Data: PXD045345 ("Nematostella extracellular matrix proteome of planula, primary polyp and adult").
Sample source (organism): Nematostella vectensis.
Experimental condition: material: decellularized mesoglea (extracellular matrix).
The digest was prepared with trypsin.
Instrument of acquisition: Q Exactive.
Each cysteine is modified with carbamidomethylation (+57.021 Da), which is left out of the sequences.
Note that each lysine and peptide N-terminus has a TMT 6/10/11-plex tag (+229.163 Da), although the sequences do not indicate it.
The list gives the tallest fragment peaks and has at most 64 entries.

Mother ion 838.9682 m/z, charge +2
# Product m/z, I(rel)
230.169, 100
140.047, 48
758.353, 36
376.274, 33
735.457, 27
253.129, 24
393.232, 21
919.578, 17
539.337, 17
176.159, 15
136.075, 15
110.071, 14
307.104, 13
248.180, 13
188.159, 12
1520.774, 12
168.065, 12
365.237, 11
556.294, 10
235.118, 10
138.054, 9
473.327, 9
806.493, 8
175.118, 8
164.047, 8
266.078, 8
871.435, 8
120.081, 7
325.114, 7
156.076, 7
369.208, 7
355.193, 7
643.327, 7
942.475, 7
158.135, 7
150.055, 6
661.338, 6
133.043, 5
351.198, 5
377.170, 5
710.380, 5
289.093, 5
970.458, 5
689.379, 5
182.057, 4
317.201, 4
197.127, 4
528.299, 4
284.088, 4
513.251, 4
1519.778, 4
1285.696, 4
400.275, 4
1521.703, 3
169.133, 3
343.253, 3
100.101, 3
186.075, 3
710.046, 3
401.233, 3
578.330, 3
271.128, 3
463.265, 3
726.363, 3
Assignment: YYSN[Deamidated]LAPVYK
Posterior probability: 0.99
Elemental formula: C75[13C]8H123N13[15N]2O21
Calculated mass: 1675.9227 Da
Bonds covered: 8 of 9
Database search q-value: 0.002
Protein match: Failed axon connections homolog (NEMVEDRAFT_v1g98829, A7RZI7)
Location: 118-127
Taxon: Nematostella vectensis
Order not shown by the fragments: P7-V8
Assigned peaks: 376.274 y1; 539.337 y2; 735.457 y4; 806.493 y5; 919.578 y6; 393.232 b1; 556.294 b2; 643.327 b3; 758.353 b4; 871.435 b5; 942.475 b6; 365.237 a1; 528.299 a2; 136.075 immonium Y; 230.169 intact tag